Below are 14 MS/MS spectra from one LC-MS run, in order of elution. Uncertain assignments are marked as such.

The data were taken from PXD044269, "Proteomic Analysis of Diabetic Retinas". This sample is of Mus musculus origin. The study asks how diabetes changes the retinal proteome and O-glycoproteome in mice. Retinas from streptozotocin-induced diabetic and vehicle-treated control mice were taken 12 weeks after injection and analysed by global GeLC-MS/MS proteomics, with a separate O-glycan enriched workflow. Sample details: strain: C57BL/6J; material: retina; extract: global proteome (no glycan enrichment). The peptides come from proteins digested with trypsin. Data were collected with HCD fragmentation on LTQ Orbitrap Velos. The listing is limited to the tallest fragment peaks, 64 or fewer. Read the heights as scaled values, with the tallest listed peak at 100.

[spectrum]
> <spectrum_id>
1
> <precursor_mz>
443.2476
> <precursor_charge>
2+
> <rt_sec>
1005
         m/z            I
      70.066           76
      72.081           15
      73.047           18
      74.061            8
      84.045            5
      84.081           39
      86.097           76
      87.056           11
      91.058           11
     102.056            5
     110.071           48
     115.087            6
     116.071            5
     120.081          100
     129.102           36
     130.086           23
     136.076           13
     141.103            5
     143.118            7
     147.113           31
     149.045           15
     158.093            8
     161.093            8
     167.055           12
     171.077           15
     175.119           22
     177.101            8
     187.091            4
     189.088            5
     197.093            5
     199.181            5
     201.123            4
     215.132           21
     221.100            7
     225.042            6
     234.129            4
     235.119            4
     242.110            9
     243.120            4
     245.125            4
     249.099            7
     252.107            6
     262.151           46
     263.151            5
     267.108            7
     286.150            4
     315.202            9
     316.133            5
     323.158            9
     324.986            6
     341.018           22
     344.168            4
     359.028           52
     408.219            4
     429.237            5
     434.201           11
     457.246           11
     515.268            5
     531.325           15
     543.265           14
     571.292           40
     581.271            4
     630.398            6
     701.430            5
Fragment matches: P immonium 70.066, K-NH3 immonium 84.081, L/I immonium 86.097, N immonium 87.056, y1-H2O 129.102, y1-NH3 130.086, y1 147.113, y2-NH3 201.123, b2-H2O 243.120, y5-NH3++ 263.151, y3 315.202, b3 344.168, y4 429.237, b4 457.246, b5 571.292
Candidate sequences: {"M(+15.99)LT(-18.01)INPAK": 0.80}

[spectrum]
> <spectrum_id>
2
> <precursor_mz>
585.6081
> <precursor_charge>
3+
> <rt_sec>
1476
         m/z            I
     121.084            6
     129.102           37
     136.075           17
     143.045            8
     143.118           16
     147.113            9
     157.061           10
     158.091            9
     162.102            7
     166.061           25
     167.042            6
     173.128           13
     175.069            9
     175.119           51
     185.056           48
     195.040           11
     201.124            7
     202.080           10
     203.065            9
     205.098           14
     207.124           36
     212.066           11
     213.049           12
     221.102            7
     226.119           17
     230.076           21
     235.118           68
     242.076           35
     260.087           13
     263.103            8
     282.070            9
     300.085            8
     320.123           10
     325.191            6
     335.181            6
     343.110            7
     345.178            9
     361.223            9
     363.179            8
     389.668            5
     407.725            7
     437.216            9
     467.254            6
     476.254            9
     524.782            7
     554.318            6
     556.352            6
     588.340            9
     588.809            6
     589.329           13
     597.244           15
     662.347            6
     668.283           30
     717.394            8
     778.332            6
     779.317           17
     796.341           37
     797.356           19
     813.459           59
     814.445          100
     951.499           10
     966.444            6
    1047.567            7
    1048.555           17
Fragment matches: y1-NH3 158.091, y1 175.119, a2 202.080, b2-H2O 212.066, b2-NH3 213.049, internal GAP 226.119, b2 230.076, b3-NH3 300.085, internal DFG 320.123, y3 361.223, internal HPQ 363.179, y7++ 407.725, y8-H2O++ 467.254, y8++ 476.254, y9++ 524.782, y11++ 588.809, y5 589.329, y12++ 662.347, y6 717.394, y7 814.445, y8 951.499, y9 1048.555
Candidate sequences: {"DNSDFGAPHPQVQ(+0.98)SVR": 0.85, "DNSDFGAPHPQ(+0.98)VQSVR": 0.10}
Precursor mass error: +0.3 ppm

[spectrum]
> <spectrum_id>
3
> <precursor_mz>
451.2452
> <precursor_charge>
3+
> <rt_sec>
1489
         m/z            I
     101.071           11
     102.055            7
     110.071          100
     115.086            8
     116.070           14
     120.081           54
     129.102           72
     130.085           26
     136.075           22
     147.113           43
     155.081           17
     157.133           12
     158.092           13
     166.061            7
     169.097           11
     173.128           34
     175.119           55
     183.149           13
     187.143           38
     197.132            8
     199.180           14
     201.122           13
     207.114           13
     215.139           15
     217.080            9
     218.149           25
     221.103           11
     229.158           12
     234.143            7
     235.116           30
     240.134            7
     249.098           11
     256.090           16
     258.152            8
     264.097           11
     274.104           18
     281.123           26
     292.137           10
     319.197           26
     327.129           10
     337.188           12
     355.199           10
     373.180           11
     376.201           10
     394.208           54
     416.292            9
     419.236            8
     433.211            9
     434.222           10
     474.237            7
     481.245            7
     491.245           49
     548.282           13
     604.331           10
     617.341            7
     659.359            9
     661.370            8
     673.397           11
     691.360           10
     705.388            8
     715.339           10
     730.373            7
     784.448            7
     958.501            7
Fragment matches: H immonium 110.071, y1-H2O 129.102, y1-NH3 130.085, y1 147.113, y2-NH3 201.122, y2 218.149, a2 229.158, internal GDT-H2O 256.090, internal GDT 274.104, y3 319.197, internal PGLS 355.199, b3-H2O 376.201, b3 394.208, y4 434.222, y5 491.245, b5 548.282, y6 604.331, b6 661.370, y7 691.360
Candidate sequences: {"IE(+14.02)HPGLSIGDTAK": 0.85}
Precursor mass error: -0.4 ppm

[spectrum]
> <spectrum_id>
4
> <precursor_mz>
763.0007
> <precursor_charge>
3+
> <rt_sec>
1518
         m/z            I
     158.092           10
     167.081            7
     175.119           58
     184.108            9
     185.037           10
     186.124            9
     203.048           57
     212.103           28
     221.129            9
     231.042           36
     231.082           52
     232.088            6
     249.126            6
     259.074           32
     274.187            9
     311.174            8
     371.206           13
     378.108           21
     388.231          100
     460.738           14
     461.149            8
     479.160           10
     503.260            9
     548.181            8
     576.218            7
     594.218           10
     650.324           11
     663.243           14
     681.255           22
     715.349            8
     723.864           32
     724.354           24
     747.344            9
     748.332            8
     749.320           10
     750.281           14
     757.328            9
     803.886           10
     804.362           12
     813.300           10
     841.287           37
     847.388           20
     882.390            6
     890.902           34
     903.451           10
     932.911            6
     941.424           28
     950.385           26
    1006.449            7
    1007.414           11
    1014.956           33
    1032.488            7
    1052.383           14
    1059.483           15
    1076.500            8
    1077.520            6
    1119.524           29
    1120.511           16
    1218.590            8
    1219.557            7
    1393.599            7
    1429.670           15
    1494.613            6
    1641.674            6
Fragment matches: y1-NH3 158.092, y1 175.119, internal PN-CO 184.108, internal PN 212.103, internal FT-CO 221.129, a2 231.082, internal FT 249.126, b2 259.074, y2 274.187, internal PNV 311.174, y3-NH3 371.206, y3 388.231, y7++ 460.738, y4 503.260, b5-H2O 576.218, b5 594.218, y5 650.324, b6-H2O 663.243, b6 681.255, y12-NH3++ 715.349, y12++ 723.864, y6-NH3 747.344, precursor-NH3+++ 757.328, b7 841.287, y14++ 847.388, y15-NH3++ 882.390, y15++ 890.902, y7-NH3 903.451, y16-NH3++ 932.911, y16++ 941.424, b16++ 950.385, y17-NH3++ 1006.449, b17++ 1007.414, y17++ 1014.956, y8-NH3 1032.488, b9 1052.383, y9-NH3 1119.524, y10-NH3 1218.590, y12-NH3 1429.670
Candidate sequences: {"M(+15.99)E(-18.01)FTSSC(+57.02)PNVSERNFDNVR": 0.90}
Precursor mass error: +0.4 ppm

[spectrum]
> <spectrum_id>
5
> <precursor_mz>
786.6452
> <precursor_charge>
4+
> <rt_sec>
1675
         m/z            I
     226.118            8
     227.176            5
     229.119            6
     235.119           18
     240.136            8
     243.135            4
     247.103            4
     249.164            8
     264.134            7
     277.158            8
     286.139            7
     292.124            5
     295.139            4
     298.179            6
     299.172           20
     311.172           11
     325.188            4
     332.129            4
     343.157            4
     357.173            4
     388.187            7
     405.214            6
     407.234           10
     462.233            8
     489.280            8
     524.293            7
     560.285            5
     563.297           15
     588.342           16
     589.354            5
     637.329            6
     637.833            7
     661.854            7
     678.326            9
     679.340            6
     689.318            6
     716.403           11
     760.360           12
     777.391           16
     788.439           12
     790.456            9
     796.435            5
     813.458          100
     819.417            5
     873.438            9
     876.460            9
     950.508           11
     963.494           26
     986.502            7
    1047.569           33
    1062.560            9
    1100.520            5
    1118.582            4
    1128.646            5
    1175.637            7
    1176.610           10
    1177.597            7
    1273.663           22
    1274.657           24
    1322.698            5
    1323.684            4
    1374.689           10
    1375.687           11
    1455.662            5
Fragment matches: internal GAP 226.118, b3 299.172, internal PQV 325.188, internal LQY 405.214, y7++ 407.234, b4 462.233, y4 489.280, y9++ 524.293, y5 588.342, y12++ 661.854, y6 716.403, y7-NH3 796.435, y7 813.458, b14++ 819.417, y8 950.508, y9 1047.569, y11 1175.637, y12 1322.698
Candidate sequences: {"GLQYLLEKGDYKDNSD(-18.01)FGAPHPQVQSVR": 0.20, "GLQYLLEKGDYKDNS(-18.01)DFGAPHPQVQSVR": 0.10}

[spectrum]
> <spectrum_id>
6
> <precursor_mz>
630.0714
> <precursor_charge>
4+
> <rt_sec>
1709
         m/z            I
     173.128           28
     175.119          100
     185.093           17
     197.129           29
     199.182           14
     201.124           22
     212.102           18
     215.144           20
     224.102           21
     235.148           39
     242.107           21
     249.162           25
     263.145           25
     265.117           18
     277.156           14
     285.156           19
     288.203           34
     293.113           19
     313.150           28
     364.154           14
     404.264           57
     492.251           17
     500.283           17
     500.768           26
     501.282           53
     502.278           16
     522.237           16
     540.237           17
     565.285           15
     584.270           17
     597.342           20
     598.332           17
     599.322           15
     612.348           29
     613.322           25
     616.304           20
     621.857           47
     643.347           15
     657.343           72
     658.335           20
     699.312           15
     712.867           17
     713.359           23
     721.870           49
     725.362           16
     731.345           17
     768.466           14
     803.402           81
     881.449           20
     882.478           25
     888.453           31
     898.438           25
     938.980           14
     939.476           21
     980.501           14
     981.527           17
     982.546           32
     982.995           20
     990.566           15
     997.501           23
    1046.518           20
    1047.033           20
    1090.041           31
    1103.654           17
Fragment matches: y1 175.119, internal PS 185.093, internal VP 197.129, internal IY-CO 249.162, internal IY 277.156, internal YE 293.113, internal PSGA 313.150, internal YEA 364.154, y3 404.264, y8-NH3++ 492.251, y8++ 500.768, y4-H2O 501.282, y9++ 565.285, y10-NH3++ 613.322, y5 616.304, y11++ 657.343, y12-H2O++ 712.867, y12-NH3++ 713.359, y12++ 721.870, y6 731.345, y13++ 803.402, y15++ 888.453, y16++ 938.980, y16++ isotope 939.476, y19++ 1046.518, y20++ 1090.041
Candidate sequences: {"AAVPSGASTGIYEALELRDN(-17.03)DKTR": 0.70}

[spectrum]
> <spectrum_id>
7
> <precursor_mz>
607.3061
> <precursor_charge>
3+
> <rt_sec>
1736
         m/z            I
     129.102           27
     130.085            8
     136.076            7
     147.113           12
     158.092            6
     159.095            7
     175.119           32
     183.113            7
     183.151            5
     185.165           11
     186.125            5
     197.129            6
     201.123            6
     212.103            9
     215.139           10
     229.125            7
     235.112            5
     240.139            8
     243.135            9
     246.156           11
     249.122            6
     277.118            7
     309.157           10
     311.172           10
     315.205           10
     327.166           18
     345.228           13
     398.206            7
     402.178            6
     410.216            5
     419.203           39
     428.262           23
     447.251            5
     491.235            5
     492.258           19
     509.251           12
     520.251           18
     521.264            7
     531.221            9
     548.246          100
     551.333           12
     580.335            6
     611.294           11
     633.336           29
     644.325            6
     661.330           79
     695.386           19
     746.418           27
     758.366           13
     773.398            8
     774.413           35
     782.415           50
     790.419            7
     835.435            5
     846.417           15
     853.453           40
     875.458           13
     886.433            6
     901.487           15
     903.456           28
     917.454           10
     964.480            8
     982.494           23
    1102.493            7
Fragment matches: y1-NH3 158.092, y1 175.119, internal EI-CO 215.139, internal EI 243.135, y2 246.156, y3 345.228, b3-NH3 402.178, b3 419.203, y4-CH4SO 428.262, y4 492.258, a4 520.251, b4-NH3 531.221, b4 548.246, a5 633.336, b5 661.330, y7-CH4SO 695.386, a6 746.418, b6 774.413, y8-CH4SO 782.415, y8 846.417, y9-CH4SO 853.453, a7 875.458, b7-NH3 886.433, b7 903.456, y9 917.454, y10-CH4SO 982.494
Candidate sequences: {"RFDEILEASD(-18.01)GIM(+15.99)VAR": 0.65, "RFDEILEAS(-18.01)DGIM(+15.99)VAR": 0.20}

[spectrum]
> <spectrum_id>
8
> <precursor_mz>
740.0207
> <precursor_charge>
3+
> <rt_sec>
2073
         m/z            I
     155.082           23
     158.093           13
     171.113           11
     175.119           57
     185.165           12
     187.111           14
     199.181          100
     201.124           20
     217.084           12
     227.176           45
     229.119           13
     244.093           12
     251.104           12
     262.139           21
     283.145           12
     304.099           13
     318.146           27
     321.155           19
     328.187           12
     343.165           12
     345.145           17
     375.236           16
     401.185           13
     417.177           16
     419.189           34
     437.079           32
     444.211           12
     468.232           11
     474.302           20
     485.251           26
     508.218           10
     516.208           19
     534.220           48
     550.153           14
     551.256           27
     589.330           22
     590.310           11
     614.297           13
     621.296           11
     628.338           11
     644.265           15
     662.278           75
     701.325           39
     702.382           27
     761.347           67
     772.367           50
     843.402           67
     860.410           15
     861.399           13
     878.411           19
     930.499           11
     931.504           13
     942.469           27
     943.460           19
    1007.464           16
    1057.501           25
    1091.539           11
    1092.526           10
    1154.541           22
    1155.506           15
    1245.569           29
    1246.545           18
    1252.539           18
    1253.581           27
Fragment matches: b2 155.082, y1-NH3 158.093, internal IG 171.113, y1 175.119, internal TD 217.084, internal DQ 244.093, internal GMD 304.099, b3 318.146, y2-NH3 321.155, internal DQV 343.165, b4-H2O 401.185, b4 419.189, internal TDQV 444.211, y3 485.251, b5-H2O 516.208, b5 534.220, y4 614.297, b6-H2O 644.265, b6 662.278, y5 701.325, b7 761.347, y6 772.367, y7 843.402, b8 860.410, y8 942.469, y9 1057.501, y11 1245.569
Candidate sequences: {"(+26.02)-AGYTDQVVIGMDVAASEFYR": 0.90}
Precursor mass error: -0.4 ppm

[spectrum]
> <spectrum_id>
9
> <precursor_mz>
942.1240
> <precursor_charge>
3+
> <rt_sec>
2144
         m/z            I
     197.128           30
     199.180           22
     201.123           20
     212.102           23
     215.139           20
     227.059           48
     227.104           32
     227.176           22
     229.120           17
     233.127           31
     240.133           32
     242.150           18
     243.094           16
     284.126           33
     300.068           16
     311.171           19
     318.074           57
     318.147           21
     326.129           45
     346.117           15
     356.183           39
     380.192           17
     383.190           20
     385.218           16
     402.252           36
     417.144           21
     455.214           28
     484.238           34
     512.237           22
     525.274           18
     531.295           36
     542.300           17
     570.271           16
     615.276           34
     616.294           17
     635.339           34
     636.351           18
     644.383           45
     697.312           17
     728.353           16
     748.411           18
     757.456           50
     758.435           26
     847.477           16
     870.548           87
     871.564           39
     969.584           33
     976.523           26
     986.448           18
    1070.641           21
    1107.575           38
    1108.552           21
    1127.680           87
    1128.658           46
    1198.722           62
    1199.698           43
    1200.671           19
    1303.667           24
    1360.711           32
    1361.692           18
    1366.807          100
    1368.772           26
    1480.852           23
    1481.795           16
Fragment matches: internal PAA 240.133, internal GPE 284.126, b2-H2O 300.068, b2 318.074, internal NAC(+57.02) 346.117, internal VGPE 383.190, y3-NH3 385.218, y3 402.252, b3 417.144, internal PEVE 455.214, y4 531.295, y5 644.383, y6 757.456, y7 870.548, y9 1070.641, y10 1127.680, y11 1198.722, y13 1366.807, y14 1480.852
Candidate sequences: {"(+42.01)-DC(+57.02)VGPEVENAC(+57.02)ANPAAGTVILLENLR": 0.35}

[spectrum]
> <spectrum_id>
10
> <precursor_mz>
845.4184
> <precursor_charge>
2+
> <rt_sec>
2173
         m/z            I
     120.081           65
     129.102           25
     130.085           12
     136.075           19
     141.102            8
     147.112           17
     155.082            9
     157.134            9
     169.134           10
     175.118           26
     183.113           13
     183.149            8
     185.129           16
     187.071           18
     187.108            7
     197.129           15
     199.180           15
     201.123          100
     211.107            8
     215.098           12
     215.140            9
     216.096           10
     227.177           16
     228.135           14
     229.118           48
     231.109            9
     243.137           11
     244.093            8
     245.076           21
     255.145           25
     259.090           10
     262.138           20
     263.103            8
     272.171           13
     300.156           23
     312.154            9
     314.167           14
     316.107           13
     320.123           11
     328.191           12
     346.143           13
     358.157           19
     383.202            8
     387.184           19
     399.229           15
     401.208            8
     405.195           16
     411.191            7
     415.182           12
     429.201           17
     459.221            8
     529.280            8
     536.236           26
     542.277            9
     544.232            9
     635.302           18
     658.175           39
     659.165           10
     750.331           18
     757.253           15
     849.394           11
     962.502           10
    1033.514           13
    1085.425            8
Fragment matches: y1-H2O 129.102, y1-NH3 130.085, y1 147.112, a2 201.123, b2-H2O 211.107, b2 229.118, y2 262.138, b3 300.156, internal DVM 346.143, internal DEL 358.157, y3-H2O 387.184, y3 405.195, b4 415.182, y4 536.236, b5 544.232, y5 635.302, y6 750.331, y7 849.394, y8 962.502, y9 1033.514
Candidate sequences: {"DLADELALVDVME(+14.02)DK": 0.90}
Precursor mass error: +2.6 ppm

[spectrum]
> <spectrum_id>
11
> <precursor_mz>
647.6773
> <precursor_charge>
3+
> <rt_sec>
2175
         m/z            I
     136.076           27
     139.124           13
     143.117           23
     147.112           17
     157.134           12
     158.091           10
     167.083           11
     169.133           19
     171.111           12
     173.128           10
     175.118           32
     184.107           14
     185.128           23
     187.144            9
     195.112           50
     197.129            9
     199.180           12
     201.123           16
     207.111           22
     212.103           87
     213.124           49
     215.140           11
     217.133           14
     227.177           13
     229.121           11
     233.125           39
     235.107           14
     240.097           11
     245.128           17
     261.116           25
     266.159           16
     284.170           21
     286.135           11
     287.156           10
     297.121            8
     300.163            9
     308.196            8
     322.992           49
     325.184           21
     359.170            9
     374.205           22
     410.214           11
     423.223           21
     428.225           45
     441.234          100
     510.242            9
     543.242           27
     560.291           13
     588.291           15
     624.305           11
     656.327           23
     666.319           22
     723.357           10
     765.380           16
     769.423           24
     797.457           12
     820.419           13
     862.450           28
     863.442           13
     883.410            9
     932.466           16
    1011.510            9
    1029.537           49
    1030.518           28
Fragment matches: Y immonium 136.076, internal GL-CO 143.117, y1 147.112, internal GL 171.111, internal PN-CO 184.107, a2 185.128, b2-H2O 195.112, internal PN 212.103, b2 213.124, internal FP-CO 217.133, internal FP 245.128, y2-H2O 266.159, y2 284.170, b3-H2O 308.196, internal PNL 325.184, internal FPN 359.170, internal LPY 374.205, y4-H2O 410.214, b4-H2O 423.223, y4 428.225, b4 441.234, y5 543.242, b5 588.291, y6 656.327, y7 769.423, y8 932.466, y9-H2O 1011.510, y9 1029.537
Candidate sequences: {"(+42.01)-LGLDFPNLPYLIDGSHK": 0.90}
Precursor mass error: +2.9 ppm

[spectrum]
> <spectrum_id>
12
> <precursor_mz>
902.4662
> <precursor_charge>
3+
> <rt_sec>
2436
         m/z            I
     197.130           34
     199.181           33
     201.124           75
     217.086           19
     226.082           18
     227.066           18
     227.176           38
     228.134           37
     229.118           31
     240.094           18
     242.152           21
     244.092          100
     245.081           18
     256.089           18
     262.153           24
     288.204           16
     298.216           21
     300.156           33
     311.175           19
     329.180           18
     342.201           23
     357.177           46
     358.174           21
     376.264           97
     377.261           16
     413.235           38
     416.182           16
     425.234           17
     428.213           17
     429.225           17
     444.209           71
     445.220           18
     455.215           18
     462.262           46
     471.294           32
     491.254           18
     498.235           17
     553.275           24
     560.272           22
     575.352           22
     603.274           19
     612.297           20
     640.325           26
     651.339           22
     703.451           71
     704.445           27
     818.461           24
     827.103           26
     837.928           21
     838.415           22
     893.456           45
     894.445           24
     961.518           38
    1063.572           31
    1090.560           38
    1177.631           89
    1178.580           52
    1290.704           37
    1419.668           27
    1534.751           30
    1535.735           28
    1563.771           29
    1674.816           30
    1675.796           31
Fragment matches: b2 201.124, y2 262.153, b3-H2O 311.175, b3 329.180, internal DII 342.201, internal LQD 357.177, b4 444.209, y4 462.262, y5 575.352, y6 703.451, y7 818.461, y8 961.518, y9 1090.560, y11 1290.704, y13 1534.751, y15-CH4SO 1674.816
Candidate sequences: {"SLQDIIAILGM(+15.99)DELSEE(+14.02)DKLTVSR": 0.80, "SLQDIIAILGM(+15.99)DELSE(+14.02)EDKLTVSR": 0.05}

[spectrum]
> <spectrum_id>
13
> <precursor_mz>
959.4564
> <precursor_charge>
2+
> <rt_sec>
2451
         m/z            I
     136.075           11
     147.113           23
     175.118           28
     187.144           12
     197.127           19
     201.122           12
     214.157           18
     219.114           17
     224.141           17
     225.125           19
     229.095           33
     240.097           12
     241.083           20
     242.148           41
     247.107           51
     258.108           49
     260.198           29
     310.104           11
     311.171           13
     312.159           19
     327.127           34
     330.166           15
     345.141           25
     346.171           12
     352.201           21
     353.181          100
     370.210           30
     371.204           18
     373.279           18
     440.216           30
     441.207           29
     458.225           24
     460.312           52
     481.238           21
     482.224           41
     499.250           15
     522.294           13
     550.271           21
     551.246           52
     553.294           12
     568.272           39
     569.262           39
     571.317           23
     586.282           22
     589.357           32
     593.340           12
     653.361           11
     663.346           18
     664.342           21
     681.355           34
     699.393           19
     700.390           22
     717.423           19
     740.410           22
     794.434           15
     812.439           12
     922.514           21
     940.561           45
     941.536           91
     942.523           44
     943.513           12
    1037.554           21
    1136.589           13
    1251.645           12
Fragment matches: y1 175.118, a2 219.114, b2-H2O 229.095, b2 247.107, b3 346.171, y4 522.294, y5 593.340, y6 740.410, y8-CH4SO 922.514
Candidate sequences: {"(+42.01)-FGVEQDVDM(+15.99)VFASFIR": 0.40}

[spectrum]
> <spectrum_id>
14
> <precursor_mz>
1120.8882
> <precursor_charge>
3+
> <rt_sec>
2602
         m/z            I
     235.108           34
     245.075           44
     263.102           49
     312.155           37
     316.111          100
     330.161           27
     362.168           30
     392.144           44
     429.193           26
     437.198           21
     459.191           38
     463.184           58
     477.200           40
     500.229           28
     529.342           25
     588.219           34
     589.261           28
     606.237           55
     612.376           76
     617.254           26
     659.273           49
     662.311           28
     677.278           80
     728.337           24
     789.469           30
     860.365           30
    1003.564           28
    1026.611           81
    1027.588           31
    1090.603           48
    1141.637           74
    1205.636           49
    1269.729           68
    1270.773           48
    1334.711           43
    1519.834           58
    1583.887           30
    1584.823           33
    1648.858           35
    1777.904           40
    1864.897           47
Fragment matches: internal LDT-H2O 312.155, internal DEA 316.111, internal LDT 330.161, b3 362.168, internal FDE 392.144, internal DEAI 429.193, b4-H2O 459.191, b4 477.200, y4 529.342, b5-H2O 588.219, b5 606.237, y5-CH4SO 612.376, b6-H2O 659.273, b6 677.278, y6 789.469, y9 1090.603, y10 1205.636, y13-CH4SO 1519.834
Candidate sequences: {"(+42.01)-TAFDEAIAELDTLSEESYKDSTLIM(+15.99)QLLR": 0.40}